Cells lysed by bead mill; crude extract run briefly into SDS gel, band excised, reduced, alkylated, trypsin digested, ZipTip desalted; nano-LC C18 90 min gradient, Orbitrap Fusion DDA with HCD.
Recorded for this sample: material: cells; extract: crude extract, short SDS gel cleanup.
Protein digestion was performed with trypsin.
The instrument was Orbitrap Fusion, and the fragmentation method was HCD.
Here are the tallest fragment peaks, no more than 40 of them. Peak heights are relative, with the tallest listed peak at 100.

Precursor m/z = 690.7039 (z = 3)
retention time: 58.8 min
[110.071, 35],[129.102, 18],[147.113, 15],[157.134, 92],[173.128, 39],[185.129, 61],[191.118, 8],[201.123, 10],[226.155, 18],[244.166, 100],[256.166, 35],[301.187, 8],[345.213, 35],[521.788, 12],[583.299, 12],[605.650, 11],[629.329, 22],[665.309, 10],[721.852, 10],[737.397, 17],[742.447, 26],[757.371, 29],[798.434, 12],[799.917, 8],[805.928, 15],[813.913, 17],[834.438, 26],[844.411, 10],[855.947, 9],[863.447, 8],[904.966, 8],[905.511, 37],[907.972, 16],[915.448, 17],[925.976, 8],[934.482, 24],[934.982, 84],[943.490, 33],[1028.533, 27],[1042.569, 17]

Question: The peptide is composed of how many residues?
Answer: Residues: 19.

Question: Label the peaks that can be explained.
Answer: 244.166 (y2), 157.134 (a2), 934.982 (y17-NH3++), 185.129 (b2), 173.128 (internal VT-CO), 905.511 (y8), 345.213 (y3), 110.071 (immonium H), 256.166 (b3), 943.490 (y17++), 757.371 (b14++), 1028.533 (b10), 742.447 (y7), 834.438 (y15++), 934.482 (y17-H2O++), 629.329 (y17+++), 226.155 (y2-H2O), 129.102 (y1-H2O), 813.913 (b15++), 1042.569 (y9), 915.448 (b9), 737.397 (y13++), 907.972 (y16++), 805.928 (y14++), 147.113 (y1), 521.788 (y9++), 583.299 (b11++), 605.650 (y16+++), 201.123 (internal VT), 863.447 (b16++), 904.966 (b17-H2O++)

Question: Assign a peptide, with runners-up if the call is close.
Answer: AIAFGHGFNIHYGQIVTPK, probability 99%